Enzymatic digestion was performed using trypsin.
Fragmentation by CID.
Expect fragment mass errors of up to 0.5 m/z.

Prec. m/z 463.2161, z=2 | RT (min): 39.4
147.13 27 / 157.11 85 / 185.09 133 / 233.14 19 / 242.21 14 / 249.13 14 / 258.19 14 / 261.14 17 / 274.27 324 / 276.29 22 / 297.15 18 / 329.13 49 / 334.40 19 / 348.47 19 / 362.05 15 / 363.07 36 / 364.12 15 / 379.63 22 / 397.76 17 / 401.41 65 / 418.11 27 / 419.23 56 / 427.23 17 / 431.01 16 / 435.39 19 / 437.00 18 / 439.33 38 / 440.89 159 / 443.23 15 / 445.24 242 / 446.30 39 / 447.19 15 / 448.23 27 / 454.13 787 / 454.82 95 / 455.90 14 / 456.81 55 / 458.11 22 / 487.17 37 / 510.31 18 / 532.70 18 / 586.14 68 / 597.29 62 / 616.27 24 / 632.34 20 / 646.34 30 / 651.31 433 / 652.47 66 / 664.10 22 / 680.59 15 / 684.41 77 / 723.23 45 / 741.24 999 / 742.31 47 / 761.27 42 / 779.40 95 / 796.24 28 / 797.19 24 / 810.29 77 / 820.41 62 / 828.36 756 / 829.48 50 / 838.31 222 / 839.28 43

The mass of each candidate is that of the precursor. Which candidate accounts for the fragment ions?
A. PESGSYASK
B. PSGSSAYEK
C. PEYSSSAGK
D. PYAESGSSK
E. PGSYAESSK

B
The number of matched b and y ions is 4 for A, 13 for B, 5 for C, 6 for D and 6 for E.

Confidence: 0.99
Ion assignments: [(147.13, "y1"), (157.11, "a2"), (185.09, "b2"), (276.29, "y2"), (329.13, "b4"), (439.33, "y3"), (454.13, "precursor-H2O^2"), (487.17, "b6"), (597.29, "y5"), (684.41, "y6"), (741.24, "y7"), (742.31, "y7 iso1"), (761.27, "b8-H2O"), (779.40, "b8"), (810.29, "y8-H2O"), (828.36, "y8"), (829.48, "y8 iso1")]